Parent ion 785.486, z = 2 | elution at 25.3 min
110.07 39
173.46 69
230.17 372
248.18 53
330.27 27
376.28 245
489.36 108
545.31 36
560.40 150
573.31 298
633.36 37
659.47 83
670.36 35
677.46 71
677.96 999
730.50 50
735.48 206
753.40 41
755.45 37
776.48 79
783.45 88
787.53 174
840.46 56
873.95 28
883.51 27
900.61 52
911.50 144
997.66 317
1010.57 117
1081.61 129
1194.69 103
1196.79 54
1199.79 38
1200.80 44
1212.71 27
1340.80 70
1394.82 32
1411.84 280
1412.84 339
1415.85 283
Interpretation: [TMT6plex]-DK[Succinyl]PLGAVALK[TMT6plex], probability 90%
Mods: a TMT 6/10/11-plex tag on the N-terminus, succinylation on K2 and a TMT 6/10/11-plex tag on K10
Theoretical neutral mass: 1568.9543 Da
Matched intensity: 50%
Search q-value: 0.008
Protein: Maltose/maltodextrin-binding periplasmic protein (malE, P0AEX9)
Location: 322-331
Neutral mass: 1568.957 Da
Ion assignments:
y1	376.28
y2	489.36
y3	560.40
y4	659.47
y5	730.50
y6	787.53
y7	900.61
y8	997.66
b2	573.31
b3	670.36
b4	783.45
b5	840.46
b6	911.50
b7	1010.57
b8	1081.61
b9	1194.69
a2	545.31
a4	755.45
a6	883.51
precursor-H2O²⁺	776.48
tag ion	230.17

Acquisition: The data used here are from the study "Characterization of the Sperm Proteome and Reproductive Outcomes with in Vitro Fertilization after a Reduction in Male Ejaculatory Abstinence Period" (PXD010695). Sample species: Homo sapiens. Sample details: material: sperm from semen; clinical group: normal. The sample was digested using trypsin. Setup: Orbitrap Fusion, HCD.